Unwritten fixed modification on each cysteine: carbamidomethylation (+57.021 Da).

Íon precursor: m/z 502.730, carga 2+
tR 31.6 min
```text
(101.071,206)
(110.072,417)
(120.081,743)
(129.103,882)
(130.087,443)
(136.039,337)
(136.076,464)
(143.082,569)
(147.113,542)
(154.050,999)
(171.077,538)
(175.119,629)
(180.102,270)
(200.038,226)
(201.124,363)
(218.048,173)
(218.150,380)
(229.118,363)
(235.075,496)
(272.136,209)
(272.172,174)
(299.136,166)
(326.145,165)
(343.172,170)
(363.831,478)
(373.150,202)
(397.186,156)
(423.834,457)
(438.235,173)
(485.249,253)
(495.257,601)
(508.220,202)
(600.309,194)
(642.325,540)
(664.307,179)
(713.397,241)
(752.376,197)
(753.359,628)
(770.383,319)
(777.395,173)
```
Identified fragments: 129.103: y1-H2O, 120.081: immonium F, 753.359: y7-NH3, 495.257: y5, 147.113: y1, 642.325: y6, 171.077: b2-CH4SO, 235.075: b2, 136.076: immonium Y, 130.087: y1-NH3, 218.150: y2, 201.124: y2-NH3, 770.383: y7, 101.071: immonium Q, 438.235: y4, 299.136: b3-CH4SO
Top candidate: SM(+15.99)QFGGYAK (prob. 0.99)
Modifications: oxidation on M2
Calculated monoisotopic mass: 1003.4433 Da
Explained intensity: 50%
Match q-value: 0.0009
Measured neutral mass: 1003.445 Da
Order not fixed by the main ion series: S1-M2, G6-Y7

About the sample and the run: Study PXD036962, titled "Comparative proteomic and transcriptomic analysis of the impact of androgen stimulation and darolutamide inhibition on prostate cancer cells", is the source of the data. Origin (species): Homo sapiens. Sample details: strain: VCaP; material: prostate cancer cell line. The enzyme used for digestion was trypsin. The peptide ions were fragmented by HCD; the mass spectrometer was Q Exactive Plus.